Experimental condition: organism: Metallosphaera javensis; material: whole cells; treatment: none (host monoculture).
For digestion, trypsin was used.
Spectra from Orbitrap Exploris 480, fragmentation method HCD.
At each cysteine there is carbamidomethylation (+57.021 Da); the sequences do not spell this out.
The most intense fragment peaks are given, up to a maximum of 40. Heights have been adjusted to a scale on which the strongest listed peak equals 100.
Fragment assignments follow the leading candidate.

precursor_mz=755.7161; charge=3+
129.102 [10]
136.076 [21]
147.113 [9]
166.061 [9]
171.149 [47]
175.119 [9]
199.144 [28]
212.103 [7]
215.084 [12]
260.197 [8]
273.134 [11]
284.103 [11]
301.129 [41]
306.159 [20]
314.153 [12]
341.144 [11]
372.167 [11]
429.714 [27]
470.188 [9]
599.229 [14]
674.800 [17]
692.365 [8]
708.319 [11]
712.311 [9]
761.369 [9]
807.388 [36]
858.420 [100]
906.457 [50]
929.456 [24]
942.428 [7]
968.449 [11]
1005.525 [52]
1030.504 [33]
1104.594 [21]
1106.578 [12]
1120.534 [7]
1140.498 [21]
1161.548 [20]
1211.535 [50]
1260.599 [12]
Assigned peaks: 129.102 y1-H2O, 136.076 immonium Y, 147.113 y1, 171.149 a2, 199.144 b2, 212.103 internal PN, 260.197 y2, 341.144 internal PNE, 429.714 y7++, 470.188 internal PNEE, 599.229 internal PNEEE, 692.365 b6, 712.311 internal PNEEEL, 761.369 y6, 807.388 b7, 858.420 y7, 906.457 b8, 929.456 y8, 1005.525 b9, 1030.504 y9, 1104.594 b10, 1161.548 y10
What it could be:
1. VVYSDKDVVVMTAPNEEELK [99%]
PTMs: none; Molecular formula: C99H161N23O35S; Theoretical neutral mass: 2264.1246 Da; Precursor mass error: +0.8 ppm; Explained intensity: 66%